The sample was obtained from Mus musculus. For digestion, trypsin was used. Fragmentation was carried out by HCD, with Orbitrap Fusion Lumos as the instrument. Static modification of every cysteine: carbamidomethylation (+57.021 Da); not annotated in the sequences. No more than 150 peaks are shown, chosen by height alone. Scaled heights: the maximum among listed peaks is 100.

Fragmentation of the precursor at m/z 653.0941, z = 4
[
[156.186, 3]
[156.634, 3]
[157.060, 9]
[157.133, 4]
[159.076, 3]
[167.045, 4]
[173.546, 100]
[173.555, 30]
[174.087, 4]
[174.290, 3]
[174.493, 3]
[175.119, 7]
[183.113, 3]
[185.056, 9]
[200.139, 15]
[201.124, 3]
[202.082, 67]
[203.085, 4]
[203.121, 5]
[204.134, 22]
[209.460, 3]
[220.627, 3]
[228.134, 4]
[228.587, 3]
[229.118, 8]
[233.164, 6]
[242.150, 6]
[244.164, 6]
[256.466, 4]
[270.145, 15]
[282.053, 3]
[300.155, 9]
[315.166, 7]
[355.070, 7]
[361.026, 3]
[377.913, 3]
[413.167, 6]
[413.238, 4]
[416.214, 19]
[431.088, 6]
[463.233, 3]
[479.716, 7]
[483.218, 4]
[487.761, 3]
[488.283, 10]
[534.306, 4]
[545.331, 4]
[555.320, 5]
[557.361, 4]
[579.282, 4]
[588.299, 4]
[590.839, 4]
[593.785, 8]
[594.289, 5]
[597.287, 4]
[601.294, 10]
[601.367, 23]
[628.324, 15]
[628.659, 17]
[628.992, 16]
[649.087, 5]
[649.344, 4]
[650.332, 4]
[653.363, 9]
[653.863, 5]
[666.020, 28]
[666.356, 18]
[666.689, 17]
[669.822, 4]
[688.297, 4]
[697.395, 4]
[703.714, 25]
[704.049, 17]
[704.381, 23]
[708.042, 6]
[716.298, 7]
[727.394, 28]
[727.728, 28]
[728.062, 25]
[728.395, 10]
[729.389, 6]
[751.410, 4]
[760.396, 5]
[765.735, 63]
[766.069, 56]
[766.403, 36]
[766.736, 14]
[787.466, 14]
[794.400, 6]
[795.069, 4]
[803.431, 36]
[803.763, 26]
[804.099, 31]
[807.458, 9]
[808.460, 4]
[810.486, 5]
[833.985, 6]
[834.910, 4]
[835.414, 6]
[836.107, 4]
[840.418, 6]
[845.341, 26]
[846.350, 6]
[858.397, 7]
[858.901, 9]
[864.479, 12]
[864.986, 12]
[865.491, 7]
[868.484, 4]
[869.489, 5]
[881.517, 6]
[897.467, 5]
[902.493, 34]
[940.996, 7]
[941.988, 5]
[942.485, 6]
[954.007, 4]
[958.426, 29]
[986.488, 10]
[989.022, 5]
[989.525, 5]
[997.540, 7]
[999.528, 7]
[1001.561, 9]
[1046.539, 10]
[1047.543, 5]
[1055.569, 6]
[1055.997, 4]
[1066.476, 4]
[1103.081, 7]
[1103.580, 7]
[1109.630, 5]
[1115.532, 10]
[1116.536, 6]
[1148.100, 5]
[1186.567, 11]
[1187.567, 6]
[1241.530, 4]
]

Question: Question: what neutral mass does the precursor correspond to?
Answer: 2608.347 Da, from (m/z − 1.00728) × 4.

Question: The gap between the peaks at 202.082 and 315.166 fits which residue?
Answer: The two peaks differ by 113.084; this matches leucine or isoleucine (L/I), residue mass 113.084.

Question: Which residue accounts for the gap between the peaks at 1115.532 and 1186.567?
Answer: A gap of 71.035 fits alanine (A), residue mass 71.037.

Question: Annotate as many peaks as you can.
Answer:
174.087 a2
185.056 b2-NH3
200.139 internal-KA
201.124 internal-ID-CO
202.082 b2
203.085 b2 isotope
204.134 y2
228.134 internal-NI
229.118 internal-ID
242.150 internal-QI
300.155 internal-IDA
315.166 b3
413.167 b4-NH3
413.238 internal-IDAL
416.214 y4
483.218 b5-H2O
593.785 y11++
594.289 y11++ isotope
597.287 b6-NH3
601.294 y6
628.324 y17+++
628.659 y17+++ isotope
628.992 y17+++ 2nd isotope
650.332 y12++
666.020 y18+++
666.356 y18+++ isotope
666.689 y18+++ 2nd isotope
703.714 y19+++
704.049 y19+++ isotope
704.381 y19+++ 2nd isotope
727.394 b7
728.395 b7 isotope
729.389 y7
765.735 y21+++
766.069 y21+++ isotope
766.403 y21+++ 2nd isotope
766.736 y21+++ 3rd isotope
803.431 y22+++
803.763 y22+++ isotope
804.099 y22+++ 2nd isotope
840.418 y8-NH3
940.996 b17++
986.488 y9
1115.532 y10
1116.536 y10 isotope
1148.100 y21++
1186.567 y11
1187.567 y11 isotope

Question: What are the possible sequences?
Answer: SNIDALLGRLEQIAEEQKANPDGK, probability 0.99
Probable co-eluting peptide: GHYTEGAELVDSVLDVVR/3 at m/z 653.67, with y1 175.119, y4 488.283, y5 601.367, b7 716.298, y7 787.466, b8 845.341, y8 902.493, b9 958.426, y9 1001.561